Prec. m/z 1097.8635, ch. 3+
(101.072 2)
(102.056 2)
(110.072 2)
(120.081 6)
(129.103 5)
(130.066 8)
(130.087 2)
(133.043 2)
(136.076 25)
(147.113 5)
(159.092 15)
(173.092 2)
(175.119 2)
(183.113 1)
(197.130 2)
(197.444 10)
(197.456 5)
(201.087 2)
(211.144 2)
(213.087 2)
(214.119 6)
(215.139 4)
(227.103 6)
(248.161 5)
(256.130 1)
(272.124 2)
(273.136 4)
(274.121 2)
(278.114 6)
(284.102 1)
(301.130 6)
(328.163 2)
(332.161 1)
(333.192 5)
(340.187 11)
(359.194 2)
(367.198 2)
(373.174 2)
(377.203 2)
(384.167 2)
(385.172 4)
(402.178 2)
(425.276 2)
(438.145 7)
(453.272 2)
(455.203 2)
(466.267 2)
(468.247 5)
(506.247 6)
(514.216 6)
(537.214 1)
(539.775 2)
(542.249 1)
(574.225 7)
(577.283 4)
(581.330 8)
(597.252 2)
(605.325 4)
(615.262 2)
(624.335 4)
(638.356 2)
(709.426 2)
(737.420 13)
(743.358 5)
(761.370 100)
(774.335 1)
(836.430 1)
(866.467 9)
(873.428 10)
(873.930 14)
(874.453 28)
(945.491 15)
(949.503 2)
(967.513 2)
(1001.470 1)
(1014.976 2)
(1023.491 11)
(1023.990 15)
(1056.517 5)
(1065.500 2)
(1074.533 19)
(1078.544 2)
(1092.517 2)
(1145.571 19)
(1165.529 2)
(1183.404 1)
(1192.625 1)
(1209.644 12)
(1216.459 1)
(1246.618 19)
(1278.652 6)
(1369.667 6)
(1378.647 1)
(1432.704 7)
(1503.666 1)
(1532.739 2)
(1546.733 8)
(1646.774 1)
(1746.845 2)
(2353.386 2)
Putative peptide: LPELQGVETELC[+57.0215]YNVNWTAEALPSAEETK
Confidence: 99%
Mods: carbamidomethylation on C12
Elemental formula: C144H223N35O51S
Error: +1.0 ppm
Matched intensity: 76%
Bond coverage: 25 of 28
Neutral mass: 3290.569 Da
Labelled peaks: 761.370 [y7]; 874.453 [y8]; 136.076 [Imm-Y]; 1246.618 [y12]; 1145.571 [y11]; 1074.533 [y10]; 945.491 [y9]; 159.092 [Imm-W]; 737.420 [b7]; 1209.644 [b11]; 340.187 [b3]; 866.467 [b8]; 1546.733 [y14]; 581.330 [b5]; 438.145 [C[+57.0215]YN internal]; 1432.704 [y13]; 278.114 [YN internal]; 1369.667 [b12]; 514.216 [PSAEE internal]; 214.119 [NV internal]; 227.103 [PE internal]; 506.247 [y4]; 301.130 [NW internal]; 147.113 [y1]; 248.161 [y2]; 468.247 [PELQ internal]; 129.103 [y1-H2O]; 1056.517 [y10-H2O]; 743.358 [y7-H2O]; 273.136 [NW-CO internal]; 624.335 [PELQGV internal]; 385.172 [PSAE internal]; 577.283 [y5]; 377.203 [y3]; 133.043 [Imm-C(cam)]; 130.087 [y1-NH3]; 949.503 [b9-H2O]; 615.262 [PSAEET internal]; 201.087 [AE internal]; 359.194 [y3-H2O]; 967.513 [b9]; 1532.739 [b13]; 328.163 [NVN internal]; 272.124 [AEA internal]; 1078.544 [b10-H2O]; 373.174 [TAEA internal]; 384.167 [NWT-H2O internal]; 173.092 [TA internal]; 402.178 [NWT internal]; 211.144 [b2]; 274.121 [LC[+57.0215] internal]; 102.056 [Imm-E]; 425.276 [a4]; 101.072 [Imm-Q]; 453.272 [b4]; 638.356 [b6]; 709.426 [a7]; 537.214 [C[+57.0215]YNV internal]; 1646.774 [b14]; 256.130 [PSA internal]

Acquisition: The biological source of the sample is Homo sapiens. Digestion enzyme: trypsin. The peptide ions were fragmented by HCD.